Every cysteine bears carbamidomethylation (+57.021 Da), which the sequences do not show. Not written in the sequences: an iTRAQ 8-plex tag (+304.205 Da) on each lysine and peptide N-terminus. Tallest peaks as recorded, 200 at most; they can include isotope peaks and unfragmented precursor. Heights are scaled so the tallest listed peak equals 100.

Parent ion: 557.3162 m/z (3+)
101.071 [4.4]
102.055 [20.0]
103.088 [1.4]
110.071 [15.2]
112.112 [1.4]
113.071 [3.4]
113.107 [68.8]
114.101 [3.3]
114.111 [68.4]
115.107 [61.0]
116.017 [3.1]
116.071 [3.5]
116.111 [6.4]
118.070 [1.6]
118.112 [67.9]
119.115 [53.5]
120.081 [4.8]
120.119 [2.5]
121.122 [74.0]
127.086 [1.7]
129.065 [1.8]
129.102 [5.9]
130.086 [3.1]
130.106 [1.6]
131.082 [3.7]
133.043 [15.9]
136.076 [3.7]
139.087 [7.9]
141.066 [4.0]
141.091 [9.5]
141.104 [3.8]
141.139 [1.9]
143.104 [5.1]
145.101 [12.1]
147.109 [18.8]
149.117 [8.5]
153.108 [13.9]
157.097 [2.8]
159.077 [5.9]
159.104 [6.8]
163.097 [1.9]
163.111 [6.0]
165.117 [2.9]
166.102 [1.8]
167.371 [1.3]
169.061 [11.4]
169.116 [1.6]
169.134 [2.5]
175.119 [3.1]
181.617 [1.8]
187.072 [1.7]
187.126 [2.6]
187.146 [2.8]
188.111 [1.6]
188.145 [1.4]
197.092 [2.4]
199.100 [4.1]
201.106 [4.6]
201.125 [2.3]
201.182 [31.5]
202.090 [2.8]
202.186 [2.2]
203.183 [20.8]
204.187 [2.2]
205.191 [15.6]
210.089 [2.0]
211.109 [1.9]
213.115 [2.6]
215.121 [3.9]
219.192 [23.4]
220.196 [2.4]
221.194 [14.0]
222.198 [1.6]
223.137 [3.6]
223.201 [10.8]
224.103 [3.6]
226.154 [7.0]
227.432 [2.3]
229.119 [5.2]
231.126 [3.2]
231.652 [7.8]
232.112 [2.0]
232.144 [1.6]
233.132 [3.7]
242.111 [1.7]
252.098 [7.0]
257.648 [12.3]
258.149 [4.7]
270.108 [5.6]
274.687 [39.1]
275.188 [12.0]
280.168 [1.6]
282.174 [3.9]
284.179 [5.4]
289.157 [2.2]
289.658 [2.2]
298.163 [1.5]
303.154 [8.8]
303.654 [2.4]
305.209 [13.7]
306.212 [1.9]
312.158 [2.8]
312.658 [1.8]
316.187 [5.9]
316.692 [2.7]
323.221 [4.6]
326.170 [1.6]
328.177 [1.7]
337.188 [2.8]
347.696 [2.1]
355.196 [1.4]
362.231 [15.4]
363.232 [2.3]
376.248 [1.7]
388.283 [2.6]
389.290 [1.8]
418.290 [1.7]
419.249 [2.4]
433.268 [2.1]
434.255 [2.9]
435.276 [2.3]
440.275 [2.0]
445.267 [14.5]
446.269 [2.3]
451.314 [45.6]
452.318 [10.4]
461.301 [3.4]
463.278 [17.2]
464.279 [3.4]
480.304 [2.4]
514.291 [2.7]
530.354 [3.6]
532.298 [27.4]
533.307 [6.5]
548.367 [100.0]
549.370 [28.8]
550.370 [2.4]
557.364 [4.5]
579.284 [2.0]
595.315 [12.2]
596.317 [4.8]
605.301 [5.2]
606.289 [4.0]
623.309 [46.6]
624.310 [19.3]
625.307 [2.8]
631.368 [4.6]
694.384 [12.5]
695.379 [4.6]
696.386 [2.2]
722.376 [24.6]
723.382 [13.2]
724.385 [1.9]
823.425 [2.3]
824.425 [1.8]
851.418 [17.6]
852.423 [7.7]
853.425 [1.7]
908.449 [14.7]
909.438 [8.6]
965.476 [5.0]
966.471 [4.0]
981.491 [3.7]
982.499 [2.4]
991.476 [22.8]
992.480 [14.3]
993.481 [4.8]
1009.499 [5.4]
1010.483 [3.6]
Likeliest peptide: GTCVEGTIPK (near certain, 99%)
Modifications: only the fixed ones; Molecular formula: C58[13C]14H124N18[15N]2O22S; Theoretical neutral mass: 1668.9330 Da; Error: -3.7 ppm; Share of listed intensity explained: 62%; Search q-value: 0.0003; Observed mass: 1668.927 Da
Fragment ions:
102.055  immonium E
113.107  reporter ion
114.111  reporter ion
115.107  reporter ion
116.111  reporter ion
118.112  reporter ion
119.115  reporter ion
120.119  reporter ion
121.122  reporter ion
131.082  GT-28 internal
133.043  immonium C(cam)
141.066  GT-18 internal
159.077  GT internal
169.061  EG-18 internal
187.072  EG internal
274.687  y2^2
275.188  y2^2 isotope
305.209  intact tag
306.212  intact tag isotope
362.231  b1
363.232  b1 isotope
445.267  b2-18
446.269  b2-18 isotope
451.314  y1
452.318  y1 isotope
463.278  b2
464.279  b2 isotope
530.354  y2-18
548.367  y2
549.370  y2 isotope
550.370  y2 2nd isotope
595.315  a3
596.317  a3 isotope
605.301  b3-18
623.309  b3
624.310  b3 isotope
694.384  a4
722.376  b4
723.382  b4 isotope
724.385  b4 2nd isotope
823.425  a5
824.425  a5 isotope
851.418  b5
852.423  b5 isotope
853.425  b5 2nd isotope
991.476  b7-18
992.480  b7-18 isotope
993.481  b7-18 2nd isotope

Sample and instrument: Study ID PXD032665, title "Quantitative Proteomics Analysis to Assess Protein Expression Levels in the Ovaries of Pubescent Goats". Species of origin: Capra hircus. Experimental condition: strain: Anhui white goat; material: ovary; itraq mix: prepubertal and pubertal ovaries. Peptides were produced with trypsin as the protease. Spectrometer: Q Exactive HF.